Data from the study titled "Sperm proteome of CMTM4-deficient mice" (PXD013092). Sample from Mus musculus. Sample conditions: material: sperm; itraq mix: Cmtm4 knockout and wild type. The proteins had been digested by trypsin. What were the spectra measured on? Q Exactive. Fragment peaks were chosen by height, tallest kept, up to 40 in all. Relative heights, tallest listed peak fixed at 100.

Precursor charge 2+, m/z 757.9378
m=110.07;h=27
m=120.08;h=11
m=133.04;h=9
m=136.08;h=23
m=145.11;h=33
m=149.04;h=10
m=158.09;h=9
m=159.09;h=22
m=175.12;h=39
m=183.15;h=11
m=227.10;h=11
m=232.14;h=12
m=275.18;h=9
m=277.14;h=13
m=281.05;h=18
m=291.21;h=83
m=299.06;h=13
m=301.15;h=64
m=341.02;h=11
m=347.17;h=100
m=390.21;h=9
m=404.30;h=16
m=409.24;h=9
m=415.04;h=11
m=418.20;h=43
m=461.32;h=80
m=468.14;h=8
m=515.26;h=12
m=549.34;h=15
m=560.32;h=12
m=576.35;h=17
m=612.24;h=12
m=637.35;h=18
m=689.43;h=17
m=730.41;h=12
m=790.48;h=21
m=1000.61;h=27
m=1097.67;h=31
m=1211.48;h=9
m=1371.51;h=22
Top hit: [iTRAQ4plex]-SDAPPLTLDGIK[iTRAQ4plex]
ID confidence: near certain
Mods: an iTRAQ 4-plex tag on the N-terminus and an iTRAQ 4-plex tag on K12 | Chemical formula: C62[13C]6H115N15[15N]2O21 | Monoisotopic mass: 1513.8595 Da | Explained intensity: 59% | From protein: Acyl carrier protein, mitochondrial (Ndufab1, Q9CR21) | Position in protein: 69-80 | Measured neutral mass: 1513.861 Da
Explained peaks:
m=110.07;h=27 n/a
m=120.08;h=11 n/a
m=133.04;h=9 n/a
m=136.08;h=23 n/a
m=145.11;h=33 cleaved tag
m=149.04;h=10 n/a
m=158.09;h=9 n/a
m=159.09;h=22 n/a
m=175.12;h=39 n/a
m=183.15;h=11 n/a
m=227.10;h=11 n/a
m=232.14;h=12 b(1)
m=275.18;h=9 n/a
m=277.14;h=13 n/a
m=281.05;h=18 n/a
m=291.21;h=83 y(1)
m=299.06;h=13 n/a
m=301.15;h=64 n/a
m=341.02;h=11 n/a
m=347.17;h=100 b(2)
m=390.21;h=9 a(3)
m=404.30;h=16 y(2)
m=409.24;h=9 internal PPLT
m=415.04;h=11 n/a
m=418.20;h=43 b(3)
m=461.32;h=80 y(3)
m=468.14;h=8 n/a
m=515.26;h=12 b(4)
m=549.34;h=15 y(9) 2+
m=560.32;h=12 n/a
m=576.35;h=17 y(4)
m=612.24;h=12 n/a
m=637.35;h=18 internal PPLTLD
m=689.43;h=17 y(5)
m=730.41;h=12 n/a
m=790.48;h=21 y(6)
m=1000.61;h=27 y(8)
m=1097.67;h=31 y(9)
m=1211.48;h=9 n/a
m=1371.51;h=22 n/a